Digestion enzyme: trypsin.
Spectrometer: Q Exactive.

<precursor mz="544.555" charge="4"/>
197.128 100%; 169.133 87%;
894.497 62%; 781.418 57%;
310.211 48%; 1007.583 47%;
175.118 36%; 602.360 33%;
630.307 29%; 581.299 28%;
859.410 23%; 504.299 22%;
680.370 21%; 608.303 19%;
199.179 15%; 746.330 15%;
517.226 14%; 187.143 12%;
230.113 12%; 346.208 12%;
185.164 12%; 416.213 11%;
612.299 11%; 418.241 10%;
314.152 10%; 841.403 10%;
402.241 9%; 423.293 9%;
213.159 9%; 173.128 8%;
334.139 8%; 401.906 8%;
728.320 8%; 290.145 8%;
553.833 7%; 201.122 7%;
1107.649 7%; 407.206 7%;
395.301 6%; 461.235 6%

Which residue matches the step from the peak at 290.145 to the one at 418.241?
Measured gap 128.096 versus residue mass 128.095: a match to lysine (K).

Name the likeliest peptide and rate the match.
TQKEGDSIIPVIITVYKDR
Certainty: high, 99%

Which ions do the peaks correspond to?
PV internal 197.128, PV-CO internal 169.133, y7 894.497, y6 781.418, IPV internal 310.211, y8 1007.583, y1 175.118, y10(2+) 602.360, y4 581.299, b8 859.410, y8(2+) 504.299, y5 680.370, b7 746.330, b2 230.113, VI-CO internal 185.164, y3 418.241, b8-H2O 841.403, y10(3+)+i 402.241, IIPV internal 423.293, VI internal 213.159, SI-CO internal 173.128, y10(3+) 401.906, b7-H2O 728.320, y2 290.145, y9(2+) 553.833, SI internal 201.122

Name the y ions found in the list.
y1, y2, y3, y4, y5, y6, y7, y8, y9 and y10.

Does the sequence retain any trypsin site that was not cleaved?
2 (after K3 and K17).

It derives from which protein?
Large ribosomal subunit protein uL11 (rplK, A0A0K2G9T3), residues 46 to 64.